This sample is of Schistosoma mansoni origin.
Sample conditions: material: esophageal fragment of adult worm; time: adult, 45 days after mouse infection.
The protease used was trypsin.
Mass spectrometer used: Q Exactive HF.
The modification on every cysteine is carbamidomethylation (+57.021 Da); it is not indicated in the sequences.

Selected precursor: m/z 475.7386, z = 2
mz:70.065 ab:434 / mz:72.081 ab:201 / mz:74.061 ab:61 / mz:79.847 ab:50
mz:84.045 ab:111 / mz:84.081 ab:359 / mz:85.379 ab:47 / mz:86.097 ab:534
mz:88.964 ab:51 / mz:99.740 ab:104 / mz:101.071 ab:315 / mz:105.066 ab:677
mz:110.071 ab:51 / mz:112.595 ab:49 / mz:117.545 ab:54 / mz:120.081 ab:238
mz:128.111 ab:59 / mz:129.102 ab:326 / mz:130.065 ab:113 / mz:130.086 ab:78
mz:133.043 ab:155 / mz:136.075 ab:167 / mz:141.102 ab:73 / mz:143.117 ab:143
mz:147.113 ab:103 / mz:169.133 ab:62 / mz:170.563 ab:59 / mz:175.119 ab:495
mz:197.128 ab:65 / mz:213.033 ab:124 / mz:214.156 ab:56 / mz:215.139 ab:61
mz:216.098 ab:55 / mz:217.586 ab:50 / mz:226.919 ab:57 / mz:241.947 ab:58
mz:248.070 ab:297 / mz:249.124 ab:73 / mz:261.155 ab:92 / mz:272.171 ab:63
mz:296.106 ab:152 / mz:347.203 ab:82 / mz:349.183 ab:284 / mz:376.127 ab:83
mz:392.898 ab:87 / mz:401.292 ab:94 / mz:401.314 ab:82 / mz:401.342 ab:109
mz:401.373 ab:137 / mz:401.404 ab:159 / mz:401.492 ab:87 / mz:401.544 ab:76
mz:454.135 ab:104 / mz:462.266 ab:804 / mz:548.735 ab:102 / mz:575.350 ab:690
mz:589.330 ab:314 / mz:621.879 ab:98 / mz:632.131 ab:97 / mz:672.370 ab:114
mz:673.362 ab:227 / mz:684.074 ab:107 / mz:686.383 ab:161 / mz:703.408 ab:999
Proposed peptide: SCQIISSR
P(correct): 99%
Modifications: only the fixed ones
Theoretical neutral mass: 949.4651 Da
Precursor error: -2.6 ppm
Explained intensity: 43%
Bond coverage: 5 of 7
Source protein: ER membrane protein complex subunit 10 (A0A3Q0KIG7)
Organism: Schistosoma mansoni
Measured neutral mass: 949.463 Da
Stretches of unproven order: S1-C2
Ions assigned: 84.05 = imm Q-NH3; 86.10 = imm L/I; 101.07 = imm Q; 133.04 = imm C(cam); 175.12 = y1; 248.07 = b2; 349.18 = y3; 376.13 = b3; 462.27 = y4; 575.35 = y5; 686.38 = y6-NH3; 703.41 = y6